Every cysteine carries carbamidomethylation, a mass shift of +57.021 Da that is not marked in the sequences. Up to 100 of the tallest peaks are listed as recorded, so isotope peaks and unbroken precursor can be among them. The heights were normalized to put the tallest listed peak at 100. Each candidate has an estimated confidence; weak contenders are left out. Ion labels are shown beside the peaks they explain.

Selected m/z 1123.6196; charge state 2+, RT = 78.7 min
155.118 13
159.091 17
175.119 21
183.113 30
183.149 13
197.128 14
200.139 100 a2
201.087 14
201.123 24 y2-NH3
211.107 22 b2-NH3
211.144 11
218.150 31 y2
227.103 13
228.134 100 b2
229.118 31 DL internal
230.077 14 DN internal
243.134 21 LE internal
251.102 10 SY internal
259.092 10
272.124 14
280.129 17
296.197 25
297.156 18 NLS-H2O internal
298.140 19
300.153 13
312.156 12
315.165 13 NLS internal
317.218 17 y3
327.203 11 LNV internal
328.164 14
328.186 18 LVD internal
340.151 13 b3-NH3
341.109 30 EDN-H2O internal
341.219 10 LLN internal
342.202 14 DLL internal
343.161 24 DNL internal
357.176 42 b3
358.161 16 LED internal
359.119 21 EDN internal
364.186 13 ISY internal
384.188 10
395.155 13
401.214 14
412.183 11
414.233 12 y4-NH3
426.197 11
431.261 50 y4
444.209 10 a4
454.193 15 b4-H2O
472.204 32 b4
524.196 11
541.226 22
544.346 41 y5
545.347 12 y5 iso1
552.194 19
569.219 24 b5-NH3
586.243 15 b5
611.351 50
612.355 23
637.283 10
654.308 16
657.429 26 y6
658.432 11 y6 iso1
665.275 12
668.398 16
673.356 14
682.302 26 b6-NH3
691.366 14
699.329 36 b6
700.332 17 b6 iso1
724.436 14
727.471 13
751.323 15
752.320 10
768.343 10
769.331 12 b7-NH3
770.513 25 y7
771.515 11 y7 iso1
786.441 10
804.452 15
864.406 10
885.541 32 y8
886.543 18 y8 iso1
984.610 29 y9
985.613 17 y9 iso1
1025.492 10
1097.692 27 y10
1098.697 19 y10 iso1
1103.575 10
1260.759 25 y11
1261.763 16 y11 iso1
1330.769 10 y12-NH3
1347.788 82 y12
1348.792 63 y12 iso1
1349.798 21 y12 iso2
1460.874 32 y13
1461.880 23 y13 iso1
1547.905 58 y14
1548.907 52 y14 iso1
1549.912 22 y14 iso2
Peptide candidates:
1) NLEDNLSISYLVDLLLNVAK - almost certain, 99%
Mods: none
Molecular formula: C101H168N24O33
Monoisotopic mass: 2245.2206 Da
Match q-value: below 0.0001
Taxon: Aliivibrio salmonicida
Residues whose order the peaks leave open: N1-L2, A19-K20

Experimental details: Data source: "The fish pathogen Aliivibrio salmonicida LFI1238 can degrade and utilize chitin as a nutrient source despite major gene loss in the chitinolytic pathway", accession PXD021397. Origin (species): Aliivibrio salmonicida LFI1238. Experimental condition: strain: LFI1238; medium: minimal medium with 1% beta-chitin as sole carbon source; time: mid-exponential phase. The enzyme used for digestion was trypsin. Fragmentation was carried out by HCD, with Q Exactive as the instrument.